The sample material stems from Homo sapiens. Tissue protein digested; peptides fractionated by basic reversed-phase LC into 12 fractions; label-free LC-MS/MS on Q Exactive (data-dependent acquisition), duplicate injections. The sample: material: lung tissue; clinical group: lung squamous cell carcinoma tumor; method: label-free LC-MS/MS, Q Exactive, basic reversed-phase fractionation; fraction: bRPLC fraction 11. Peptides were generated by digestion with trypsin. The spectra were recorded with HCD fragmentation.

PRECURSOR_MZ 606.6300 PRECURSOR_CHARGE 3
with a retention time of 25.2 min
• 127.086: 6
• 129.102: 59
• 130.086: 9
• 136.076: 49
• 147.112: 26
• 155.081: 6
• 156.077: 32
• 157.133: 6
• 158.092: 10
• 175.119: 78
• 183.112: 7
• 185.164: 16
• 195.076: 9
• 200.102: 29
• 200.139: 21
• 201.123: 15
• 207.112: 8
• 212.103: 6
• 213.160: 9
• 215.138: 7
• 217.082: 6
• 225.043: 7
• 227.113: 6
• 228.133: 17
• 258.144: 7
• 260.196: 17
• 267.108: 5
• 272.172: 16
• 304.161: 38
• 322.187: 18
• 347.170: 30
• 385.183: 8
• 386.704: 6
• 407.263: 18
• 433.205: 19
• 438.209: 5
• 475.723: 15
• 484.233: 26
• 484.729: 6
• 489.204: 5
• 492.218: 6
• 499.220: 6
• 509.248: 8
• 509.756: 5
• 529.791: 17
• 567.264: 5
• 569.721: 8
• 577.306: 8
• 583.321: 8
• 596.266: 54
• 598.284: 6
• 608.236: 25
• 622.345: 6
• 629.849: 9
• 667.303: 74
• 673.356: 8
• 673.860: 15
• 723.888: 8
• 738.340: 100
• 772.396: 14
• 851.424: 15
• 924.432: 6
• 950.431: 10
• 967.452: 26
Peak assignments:
  175.119 y1
  304.161 y2
  433.205 y3
  596.266 y4
  667.303 y5
  738.340 y6
  851.424 y7
  438.209 b3
  509.248 b4
  967.452 b8
  484.233 b8^2+
  158.092 y1-NH3
  492.218 b4-NH3
  950.431 b8-NH3
  217.082 internal TD
  267.108 internal HE
  136.076 Y immonium
Putative peptide: (carb)-KHEAIETDIAAYEER
Confidence in the match: almost certain
Mods: carbamylation on the N-terminus
Chemical formula: C77H120N22O29
Calculated monoisotopic mass: 1816.8592 Da
Share of listed intensity explained: 47%
Backbone bonds with an ion: 9 of 14
Precursor neutral mass: 1816.868 Da
Order not fixed by the main ion series: K1-E3, I5-D8